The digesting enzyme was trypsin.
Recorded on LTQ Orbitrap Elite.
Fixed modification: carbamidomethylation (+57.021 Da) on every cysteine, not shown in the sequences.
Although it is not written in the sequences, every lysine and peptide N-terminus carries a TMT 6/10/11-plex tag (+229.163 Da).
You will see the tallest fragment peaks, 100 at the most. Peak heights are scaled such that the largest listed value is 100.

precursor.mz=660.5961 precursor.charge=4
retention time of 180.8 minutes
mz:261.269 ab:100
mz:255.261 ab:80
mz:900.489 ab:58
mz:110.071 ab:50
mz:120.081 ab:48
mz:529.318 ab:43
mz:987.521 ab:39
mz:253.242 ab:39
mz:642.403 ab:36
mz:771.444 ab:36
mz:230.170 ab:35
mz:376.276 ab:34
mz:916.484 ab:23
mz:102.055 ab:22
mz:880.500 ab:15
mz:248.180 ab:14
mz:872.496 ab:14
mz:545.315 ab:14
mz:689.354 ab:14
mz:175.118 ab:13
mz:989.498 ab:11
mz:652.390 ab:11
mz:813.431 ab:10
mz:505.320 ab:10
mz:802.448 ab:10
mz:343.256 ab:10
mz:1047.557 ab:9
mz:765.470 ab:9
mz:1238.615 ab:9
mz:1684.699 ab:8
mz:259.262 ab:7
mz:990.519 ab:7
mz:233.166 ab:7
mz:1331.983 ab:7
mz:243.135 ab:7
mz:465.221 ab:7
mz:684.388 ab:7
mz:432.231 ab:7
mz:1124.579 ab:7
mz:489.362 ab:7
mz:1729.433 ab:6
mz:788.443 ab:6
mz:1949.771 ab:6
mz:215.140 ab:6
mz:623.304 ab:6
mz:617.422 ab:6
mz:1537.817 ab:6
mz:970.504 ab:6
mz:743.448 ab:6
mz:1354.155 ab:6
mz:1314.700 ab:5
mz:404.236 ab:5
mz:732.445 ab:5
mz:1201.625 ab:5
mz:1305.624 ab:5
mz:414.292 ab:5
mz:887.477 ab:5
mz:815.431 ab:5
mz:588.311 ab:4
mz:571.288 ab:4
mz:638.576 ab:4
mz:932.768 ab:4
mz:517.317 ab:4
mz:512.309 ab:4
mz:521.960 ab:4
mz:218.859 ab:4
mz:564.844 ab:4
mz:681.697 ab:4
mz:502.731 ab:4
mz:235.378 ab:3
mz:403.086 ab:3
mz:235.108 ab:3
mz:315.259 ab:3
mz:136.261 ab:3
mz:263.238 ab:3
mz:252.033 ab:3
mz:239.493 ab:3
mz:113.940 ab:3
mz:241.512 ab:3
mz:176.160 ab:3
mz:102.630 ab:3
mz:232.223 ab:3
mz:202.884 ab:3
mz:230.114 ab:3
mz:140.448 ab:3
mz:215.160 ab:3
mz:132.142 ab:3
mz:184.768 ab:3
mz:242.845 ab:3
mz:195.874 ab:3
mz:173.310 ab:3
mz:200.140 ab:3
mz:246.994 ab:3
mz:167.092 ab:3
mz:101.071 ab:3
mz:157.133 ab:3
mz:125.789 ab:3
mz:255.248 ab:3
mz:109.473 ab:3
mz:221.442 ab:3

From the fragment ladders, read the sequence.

The precursor ion at m/z 660.5961 carries charge 4+, so its neutral mass is 2638.355 Da.

Take water plus a proton (19.018) as the start and read the y series from the C-terminus:
y1 175.118: +156.100 = R
y 588.311: +413.193 = an unresolved gap
y 689.354: +101.043 = T
y 802.448: +113.094 = L/I
y 916.484: +114.036 = N
y 987.521: +71.037 = A
y 1124.579: +137.058 = H
y 1238.615: +114.036 = N
MH+ minus the last y ion: 1400.75 = an unresolved gap

b ladder, starting at 1.007 for a proton, read from the N-terminus:
b1 343.256: +342.249 = L/I with the terminal +229.16
b2 414.292: +71.036 = A
b3 529.318: +115.026 = D
b4 642.403: +113.085 = L/I
b5 771.444: +129.041 = E
b6 900.489: +129.045 = E
b7 1047.557: +147.068 = F

b 1047.557 plus y 1238.615 differs from the neutral mass plus two protons by 354.20 = an unresolved gap

Putting the steps together: LADLEEF<354.20>NHANLT<413.193>R. This is not a full sequence. I and L are not distinguished.

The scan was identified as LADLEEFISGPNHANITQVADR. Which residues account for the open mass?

354.20: ISGP, 354.190 by calculation
413.193: QVAD, 413.191 by calculation
Peptide mass: 2638.355 Da (calculated).

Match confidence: 99%
Interpreted peaks: {"imm(Q)": 101.071, "imm(E)": 102.055, "imm(H)": 110.071, "imm(F)": 120.081, "y1": 175.118, "intact tag": 230.170, "a1": 315.259, "b1": 343.256, "b2": 414.292, "b3": 529.318, "y5-NH3": 571.288, "y5": 588.311, "b4": 642.403, "y6": 689.354, "a5": 743.448, "b5": 771.444, "y7": 802.448, "a6": 872.496, "b6": 900.489, "y8": 916.484, "y9-NH3": 970.504, "y9": 987.521, "b7": 1047.557, "y10": 1124.579, "y11": 1238.615}
Looks chimeric with: VTRDELEELSKDLFEK [z=4] - y1 376.276, y2 505.320, y3 652.390, y4 765.470, y5 880.500, b8 1201.625, b9 1314.700